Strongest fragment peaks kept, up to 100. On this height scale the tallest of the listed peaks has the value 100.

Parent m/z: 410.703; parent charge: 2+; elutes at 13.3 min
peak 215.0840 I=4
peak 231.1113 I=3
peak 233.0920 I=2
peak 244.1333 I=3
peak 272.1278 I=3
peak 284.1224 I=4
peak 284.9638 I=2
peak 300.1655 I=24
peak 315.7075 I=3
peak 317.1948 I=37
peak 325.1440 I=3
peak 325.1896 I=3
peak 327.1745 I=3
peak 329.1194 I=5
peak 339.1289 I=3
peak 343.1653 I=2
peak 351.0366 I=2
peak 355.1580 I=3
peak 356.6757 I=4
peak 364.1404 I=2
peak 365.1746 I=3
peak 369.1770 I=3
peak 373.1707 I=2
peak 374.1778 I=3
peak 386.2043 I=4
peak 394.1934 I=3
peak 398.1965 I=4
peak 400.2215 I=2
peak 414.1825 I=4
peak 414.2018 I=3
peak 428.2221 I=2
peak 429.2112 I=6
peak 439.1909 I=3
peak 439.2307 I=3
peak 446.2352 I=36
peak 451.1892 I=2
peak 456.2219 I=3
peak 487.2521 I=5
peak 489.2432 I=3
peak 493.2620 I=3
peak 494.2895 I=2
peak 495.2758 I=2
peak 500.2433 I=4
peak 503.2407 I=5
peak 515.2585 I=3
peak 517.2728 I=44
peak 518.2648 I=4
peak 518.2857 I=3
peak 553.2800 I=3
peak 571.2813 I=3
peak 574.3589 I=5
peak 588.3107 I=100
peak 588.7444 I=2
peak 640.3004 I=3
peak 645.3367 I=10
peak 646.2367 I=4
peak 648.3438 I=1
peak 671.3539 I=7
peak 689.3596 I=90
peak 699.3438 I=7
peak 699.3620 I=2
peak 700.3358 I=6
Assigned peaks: 215.0840 b2-H2O; 233.0920 b2; 300.1655 y3-NH3; 317.1948 y3; 373.1707 TAAE internal; 428.2221 y4-H2O; 429.2112 y4-NH3; 446.2352 y4; 500.2433 y5-NH3; 517.2728 y5; 571.2813 y6-NH3; 588.3107 y6; 671.3539 y7-H2O; 689.3596 y7
Proposed sequence: MTAAEAAR [almost certain]
Modified residues: none
Molecular formula: C32H57N11O12S
Monoisotopic mass: 819.3909 Da
Share of listed intensity explained: 70%
Cleavages seen: 5 of 7

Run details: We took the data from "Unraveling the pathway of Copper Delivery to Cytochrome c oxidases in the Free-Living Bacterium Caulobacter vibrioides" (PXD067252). Taxon: Caulobacter vibrioides NA1000. Recorded for this sample: strain: NA1000; material: whole cells. The proteins were cleaved with trypsin. Tandem mass spectra were obtained on timsTOF Pro.